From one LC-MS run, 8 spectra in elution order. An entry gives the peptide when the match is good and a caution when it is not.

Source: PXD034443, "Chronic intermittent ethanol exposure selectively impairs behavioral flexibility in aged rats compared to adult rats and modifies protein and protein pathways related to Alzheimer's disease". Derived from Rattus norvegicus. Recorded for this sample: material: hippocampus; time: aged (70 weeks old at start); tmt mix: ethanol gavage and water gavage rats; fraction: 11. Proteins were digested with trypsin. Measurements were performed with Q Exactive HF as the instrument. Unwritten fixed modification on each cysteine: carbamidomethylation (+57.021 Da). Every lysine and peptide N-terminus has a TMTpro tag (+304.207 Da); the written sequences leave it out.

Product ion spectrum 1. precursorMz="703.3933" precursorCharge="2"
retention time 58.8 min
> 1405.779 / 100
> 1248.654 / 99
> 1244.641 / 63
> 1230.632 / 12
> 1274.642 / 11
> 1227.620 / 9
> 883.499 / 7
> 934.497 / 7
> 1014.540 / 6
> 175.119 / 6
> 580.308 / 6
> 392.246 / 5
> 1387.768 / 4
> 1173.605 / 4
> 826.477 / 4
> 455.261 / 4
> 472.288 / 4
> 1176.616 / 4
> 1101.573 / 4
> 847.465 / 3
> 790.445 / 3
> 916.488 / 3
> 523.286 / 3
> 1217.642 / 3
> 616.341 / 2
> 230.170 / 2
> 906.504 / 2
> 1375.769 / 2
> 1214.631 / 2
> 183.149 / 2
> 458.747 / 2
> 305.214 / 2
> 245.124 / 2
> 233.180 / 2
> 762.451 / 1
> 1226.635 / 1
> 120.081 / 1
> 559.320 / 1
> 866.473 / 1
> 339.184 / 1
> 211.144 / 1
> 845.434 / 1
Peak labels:
y1 +R 175.12
y4 +PLS 472.29
y5 +S 559.32
y6 +G 616.34
y8 +PL 826.48
y9 +G 883.50
y10 +M 1014.54
b1 +S 392.25
b2 +M 523.29
b3 +G 580.31
b5 +PL 790.45
b6 +G 847.47
b7 +S 934.50
y2-NH3 245.12
y4-NH3 455.26
y9-NH3 866.47
b7-H2O 916.49
a5 762.45
a7 906.50
p 1405.78
intact tag 305.21
First choice: SMGPLGSPLSR
ID confidence: 99%

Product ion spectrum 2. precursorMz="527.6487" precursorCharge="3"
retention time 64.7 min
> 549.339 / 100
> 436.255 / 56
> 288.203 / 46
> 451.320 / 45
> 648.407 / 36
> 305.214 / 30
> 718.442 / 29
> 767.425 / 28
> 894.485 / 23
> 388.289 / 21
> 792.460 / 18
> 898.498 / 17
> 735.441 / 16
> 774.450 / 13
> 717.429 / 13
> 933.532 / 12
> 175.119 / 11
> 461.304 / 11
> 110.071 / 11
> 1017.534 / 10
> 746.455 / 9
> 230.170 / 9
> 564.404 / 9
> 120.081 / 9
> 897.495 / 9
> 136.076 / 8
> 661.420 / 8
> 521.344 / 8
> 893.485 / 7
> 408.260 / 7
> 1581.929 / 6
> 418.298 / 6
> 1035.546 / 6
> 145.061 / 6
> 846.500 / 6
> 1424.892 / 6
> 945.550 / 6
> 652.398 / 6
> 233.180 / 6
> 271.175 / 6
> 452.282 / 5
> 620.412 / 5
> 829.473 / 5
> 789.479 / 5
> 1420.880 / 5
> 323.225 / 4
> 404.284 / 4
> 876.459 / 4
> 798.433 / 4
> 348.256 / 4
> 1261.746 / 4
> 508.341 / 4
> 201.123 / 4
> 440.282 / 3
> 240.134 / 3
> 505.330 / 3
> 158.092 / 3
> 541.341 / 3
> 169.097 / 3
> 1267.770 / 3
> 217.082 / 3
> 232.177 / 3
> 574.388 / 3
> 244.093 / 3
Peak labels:
y1 +K 451.32
y2 +I 564.40
y3 +D(-h2o) 661.42
y4 +G 718.44
y5 +A 789.48
y6 +G 846.50
y7 +S 933.53
b1 +M 436.26
b2 +L 549.34
b3 +V 648.41
b4 +S 735.44
b5 +G 792.46
b8 +AGD(-h2o) 1017.53
y6-NH3 829.47
b4-H2O 717.43
b5-H2O 774.45
a1 408.26
a2 521.34
a3 620.41
int. SG 145.06
intact tag 305.21
First choice: MLVSGAGD(-h2o)IK
ID confidence: 90%

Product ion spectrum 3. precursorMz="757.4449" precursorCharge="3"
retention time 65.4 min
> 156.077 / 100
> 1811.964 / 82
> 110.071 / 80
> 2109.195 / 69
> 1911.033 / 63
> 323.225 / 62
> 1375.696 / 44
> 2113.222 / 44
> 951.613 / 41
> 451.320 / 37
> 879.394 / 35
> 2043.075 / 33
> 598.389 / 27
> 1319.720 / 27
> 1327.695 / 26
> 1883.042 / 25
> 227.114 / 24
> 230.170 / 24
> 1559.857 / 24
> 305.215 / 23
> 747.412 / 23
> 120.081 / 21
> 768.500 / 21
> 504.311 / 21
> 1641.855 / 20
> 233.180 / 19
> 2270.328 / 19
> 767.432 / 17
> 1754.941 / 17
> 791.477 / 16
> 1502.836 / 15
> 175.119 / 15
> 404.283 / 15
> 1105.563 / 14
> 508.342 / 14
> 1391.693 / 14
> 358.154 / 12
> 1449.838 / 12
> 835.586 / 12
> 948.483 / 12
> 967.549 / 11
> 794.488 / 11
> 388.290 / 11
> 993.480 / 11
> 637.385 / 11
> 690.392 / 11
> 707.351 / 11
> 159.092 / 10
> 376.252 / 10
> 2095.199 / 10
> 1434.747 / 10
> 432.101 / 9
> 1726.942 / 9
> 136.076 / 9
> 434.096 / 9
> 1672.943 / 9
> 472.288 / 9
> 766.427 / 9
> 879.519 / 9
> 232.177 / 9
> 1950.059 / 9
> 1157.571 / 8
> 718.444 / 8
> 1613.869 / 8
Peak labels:
y1 +K 451.32
y2 +F 598.39
y4 +GI 768.50
y9 1319.72
y10 +N(deam) 1434.75
b1 +V 404.28
b3 +KN(deam) 951.61
b8 1502.84
b9 +G 1559.86
b10 +I 1672.94
y5-H2O 879.52
p 2270.33
immonium F 120.08
immonium Y 136.08
intact tag 305.22
First choice: VKN(deam)GTTYEGIFK
ID confidence: 99%

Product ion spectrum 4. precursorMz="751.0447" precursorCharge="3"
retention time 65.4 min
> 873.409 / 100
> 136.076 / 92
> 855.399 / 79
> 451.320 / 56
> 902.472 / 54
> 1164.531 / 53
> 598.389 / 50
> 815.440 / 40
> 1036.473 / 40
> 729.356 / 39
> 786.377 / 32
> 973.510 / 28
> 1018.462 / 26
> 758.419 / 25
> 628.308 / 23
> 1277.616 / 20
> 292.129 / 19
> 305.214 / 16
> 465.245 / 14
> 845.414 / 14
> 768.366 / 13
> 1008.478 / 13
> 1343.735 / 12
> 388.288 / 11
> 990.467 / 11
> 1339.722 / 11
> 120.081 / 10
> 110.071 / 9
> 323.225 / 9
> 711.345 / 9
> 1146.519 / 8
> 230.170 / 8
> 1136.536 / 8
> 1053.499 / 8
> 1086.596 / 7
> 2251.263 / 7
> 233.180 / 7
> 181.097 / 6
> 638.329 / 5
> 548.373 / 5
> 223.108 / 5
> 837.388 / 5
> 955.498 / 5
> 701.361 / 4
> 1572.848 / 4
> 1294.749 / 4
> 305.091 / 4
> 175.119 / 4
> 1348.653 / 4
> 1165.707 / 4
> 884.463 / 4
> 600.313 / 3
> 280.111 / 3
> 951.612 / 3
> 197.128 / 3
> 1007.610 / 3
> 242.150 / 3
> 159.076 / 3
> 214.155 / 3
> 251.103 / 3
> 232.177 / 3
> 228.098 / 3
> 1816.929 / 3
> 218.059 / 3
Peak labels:
y1 +K 451.32
y2 +F 598.39
y3 +C 758.42
y4 +G 815.44
y5 +S 902.47
y6 +A 973.51
y7 +L 1086.60
b1 +C 465.25
b2 +Y 628.31
b3 +T 729.36
b4 +G 786.38
b5 +S 873.41
b6 +Y 1036.47
b7 +Q 1164.53
b8 +L 1277.62
b9 +A 1348.65
y5-H2O 884.46
y6-H2O 955.50
b3-H2O 711.35
b4-H2O 768.37
b5-H2O 855.40
b6-H2O 1018.46
b7-H2O 1146.52
a2 600.31
a3 701.36
a5 845.41
a6 1008.48
a7 1136.54
int. TG 159.08
int. QL-CO 214.16
int. GC 218.06
int. SY-CO 223.11
int. QL 242.15
int. SY 251.10
int. YQ 292.13
int. SGC 305.09
immonium F 120.08
immonium Y 136.08
intact tag 305.21
First choice: CYTGSYQLASGCFK isolated at M+1
ID confidence: 99%

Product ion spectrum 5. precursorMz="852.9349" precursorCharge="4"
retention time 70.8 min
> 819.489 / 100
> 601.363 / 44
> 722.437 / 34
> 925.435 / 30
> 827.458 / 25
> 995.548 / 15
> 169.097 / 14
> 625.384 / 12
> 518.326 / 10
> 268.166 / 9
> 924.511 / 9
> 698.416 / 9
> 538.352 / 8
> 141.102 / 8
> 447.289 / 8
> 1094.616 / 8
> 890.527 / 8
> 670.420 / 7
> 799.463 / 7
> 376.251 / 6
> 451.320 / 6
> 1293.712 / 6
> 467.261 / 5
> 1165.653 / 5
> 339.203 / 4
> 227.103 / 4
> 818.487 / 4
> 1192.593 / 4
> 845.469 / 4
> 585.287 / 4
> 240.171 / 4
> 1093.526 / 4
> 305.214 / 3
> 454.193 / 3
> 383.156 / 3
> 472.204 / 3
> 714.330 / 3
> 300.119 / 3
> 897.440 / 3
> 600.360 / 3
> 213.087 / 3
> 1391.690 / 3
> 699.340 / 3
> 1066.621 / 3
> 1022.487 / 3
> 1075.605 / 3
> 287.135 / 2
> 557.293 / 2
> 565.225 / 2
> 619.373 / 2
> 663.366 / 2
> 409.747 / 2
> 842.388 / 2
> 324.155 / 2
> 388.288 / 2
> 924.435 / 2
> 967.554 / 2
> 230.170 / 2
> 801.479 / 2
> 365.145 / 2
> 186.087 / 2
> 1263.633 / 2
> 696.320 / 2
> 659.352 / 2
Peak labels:
y1 +K 451.32
y2 +S 538.35
y3 +S 625.38
y4 +P 722.44
y5 +P 819.49
y6 +A 890.53
y8 +GQ 1075.61
b1 +A 376.25
b2 +A 447.29
b3 +A 518.33
b4 +T(ph) 699.34
b6 +PE 925.44
b7 +P 1022.49
b8 +A 1093.53
b9 +V 1192.59
b10 +A 1263.63
b11 +Q 1391.69
y5-H2O 801.48
b4-H3PO4 601.36
b5-H3PO4 698.42
b6-H3PO4 827.46
b7-H3PO4 924.51
b8-H3PO4 995.55
b9-H3PO4 1094.62
b10-H3PO4 1165.65
b11-H3PO4 1293.71
a6 897.44
int. PA-CO 141.10
int. PA 169.10
int. GQ 186.09
int. PD 213.09
int. PE 227.10
int. PAV 268.17
int. TGQ 287.14
int. PDS 300.12
int. PEP 324.16
int. PAVA 339.20
int. PAVAQ 467.26
int. PDSTA 472.20
int. PDSTAL 585.29
intact tag 305.21
First choice: AAAT(ph)PEPAVAQPDSTALEGATGQAPPSSK
ID confidence: 98%

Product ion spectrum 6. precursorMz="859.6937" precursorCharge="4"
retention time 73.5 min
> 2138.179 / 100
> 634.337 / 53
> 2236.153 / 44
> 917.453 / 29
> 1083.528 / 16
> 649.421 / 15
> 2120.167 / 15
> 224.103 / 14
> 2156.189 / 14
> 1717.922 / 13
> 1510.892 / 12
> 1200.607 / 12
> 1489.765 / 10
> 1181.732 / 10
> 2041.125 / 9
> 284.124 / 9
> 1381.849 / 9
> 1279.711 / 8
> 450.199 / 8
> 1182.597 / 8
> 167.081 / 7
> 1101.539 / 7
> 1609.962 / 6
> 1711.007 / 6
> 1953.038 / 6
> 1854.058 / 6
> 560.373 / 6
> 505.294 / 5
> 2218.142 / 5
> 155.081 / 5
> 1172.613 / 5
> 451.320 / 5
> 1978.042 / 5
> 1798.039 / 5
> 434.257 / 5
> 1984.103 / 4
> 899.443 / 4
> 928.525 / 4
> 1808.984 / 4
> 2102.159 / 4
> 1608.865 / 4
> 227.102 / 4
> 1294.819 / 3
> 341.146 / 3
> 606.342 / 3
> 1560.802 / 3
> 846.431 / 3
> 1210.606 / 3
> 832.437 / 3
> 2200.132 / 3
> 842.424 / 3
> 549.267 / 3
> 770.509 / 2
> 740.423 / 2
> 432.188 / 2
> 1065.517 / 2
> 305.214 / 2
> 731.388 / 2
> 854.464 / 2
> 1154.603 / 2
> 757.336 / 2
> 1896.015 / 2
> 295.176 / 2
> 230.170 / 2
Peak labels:
y1 +K 451.32
y3 +PT 649.42
y8 1279.71
y10++ +SL 740.42
y11 +E 1608.87
y12++ +V 854.46
y13 +T 1808.98
y14 +S 1896.02
y15 +G 1953.04
y18 +PGE 2236.15
b1 +E 434.26
b2 +A 505.29
b3 +E 634.34
b4 +P 731.39
b6 +EG 917.45
b8 +PS 1101.54
b9 +V 1200.61
y8-H3PO4 1181.73
y9-H3PO4 1294.82
y10-H3PO4 1381.85
y11-H3PO4 1510.89
y12-H3PO4 1609.96
y13-H3PO4 1711.01
y14-H3PO4 1798.04
y16-H3PO4 1984.10
y17-H3PO4 2041.13
y18-H3PO4 2138.18
y18-H2O 2218.14
b5-H2O 842.42
b6-H2O 899.44
b8-H2O 1083.53
b9-H2O 1182.60
a3 606.34
a9 1172.61
int. GP 155.08
int. EP 227.10
int. PEG 284.12
int. PGEG 341.15
intact tag 305.21
First choice: EAEPEGPSVPGEGSTVESLPRPLS(ph)PTK
ID confidence: 95%

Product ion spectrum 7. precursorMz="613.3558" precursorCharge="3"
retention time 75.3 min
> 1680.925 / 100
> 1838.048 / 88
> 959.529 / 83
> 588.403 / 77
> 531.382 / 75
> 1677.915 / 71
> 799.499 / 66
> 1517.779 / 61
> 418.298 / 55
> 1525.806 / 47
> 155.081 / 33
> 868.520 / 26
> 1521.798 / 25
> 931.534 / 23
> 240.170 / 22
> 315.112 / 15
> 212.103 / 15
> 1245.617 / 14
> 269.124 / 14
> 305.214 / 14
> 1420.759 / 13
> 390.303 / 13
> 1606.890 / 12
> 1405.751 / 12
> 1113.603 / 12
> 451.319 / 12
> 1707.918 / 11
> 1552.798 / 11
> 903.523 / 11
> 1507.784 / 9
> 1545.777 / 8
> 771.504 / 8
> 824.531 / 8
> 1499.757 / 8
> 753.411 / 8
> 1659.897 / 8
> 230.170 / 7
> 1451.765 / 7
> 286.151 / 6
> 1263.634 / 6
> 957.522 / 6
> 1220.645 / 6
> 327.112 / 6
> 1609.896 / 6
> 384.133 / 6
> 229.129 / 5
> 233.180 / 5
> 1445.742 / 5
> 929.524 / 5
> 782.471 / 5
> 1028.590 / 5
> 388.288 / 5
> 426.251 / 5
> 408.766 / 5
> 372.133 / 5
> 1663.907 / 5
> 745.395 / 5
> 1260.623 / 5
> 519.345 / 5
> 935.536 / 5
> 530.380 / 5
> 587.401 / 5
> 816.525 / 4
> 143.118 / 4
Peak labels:
y1 +K 451.32
y4 +PFS 782.47
y8 1220.65
y10 +TV 1420.76
b1 +I 418.30
b2 +T 519.35
b6 957.52
a1 390.30
a6 929.52
p 1838.05
intact tag 305.21
First choice: ITVTSEVPFSK and a sodium ion in place of a proton (+21.982 Da), position not fixed by the fragments
ID confidence: 40%
Also possible: something else (confidence 60%)

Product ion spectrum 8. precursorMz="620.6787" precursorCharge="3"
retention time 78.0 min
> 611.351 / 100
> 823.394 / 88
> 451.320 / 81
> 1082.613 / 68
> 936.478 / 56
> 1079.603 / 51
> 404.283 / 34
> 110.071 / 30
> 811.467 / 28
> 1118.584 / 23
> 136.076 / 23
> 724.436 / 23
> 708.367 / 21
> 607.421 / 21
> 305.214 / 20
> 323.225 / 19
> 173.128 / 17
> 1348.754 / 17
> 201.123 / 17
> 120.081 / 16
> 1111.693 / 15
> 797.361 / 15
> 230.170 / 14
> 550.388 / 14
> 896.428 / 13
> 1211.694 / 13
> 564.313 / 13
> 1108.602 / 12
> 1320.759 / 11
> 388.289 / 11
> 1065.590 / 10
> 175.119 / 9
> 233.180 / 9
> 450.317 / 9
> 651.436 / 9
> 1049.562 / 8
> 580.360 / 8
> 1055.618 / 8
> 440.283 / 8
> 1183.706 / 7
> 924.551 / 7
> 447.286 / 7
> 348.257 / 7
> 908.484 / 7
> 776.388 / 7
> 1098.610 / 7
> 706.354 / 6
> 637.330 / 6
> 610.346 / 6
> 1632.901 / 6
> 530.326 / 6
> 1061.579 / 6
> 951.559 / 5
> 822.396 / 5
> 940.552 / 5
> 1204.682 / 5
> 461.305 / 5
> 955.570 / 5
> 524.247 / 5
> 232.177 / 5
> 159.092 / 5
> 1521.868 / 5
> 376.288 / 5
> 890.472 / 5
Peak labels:
y1 +K 451.32
y2 +C 611.35
y3 +I 724.44
y4 +S 811.47
y5 +L 924.55
b1 +V 404.28
b2 +C 564.31
b4 +GS 708.37
b5 +N(deam) 823.39
b6 +L 936.48
b7 +L 1049.56
b8-H2O 1118.58
a1 376.29
a6 908.48
int. LS-CO 173.13
int. LS 201.12
intact tag 305.21
First choice: VCGSN(deam)LLSICK
ID confidence: 99%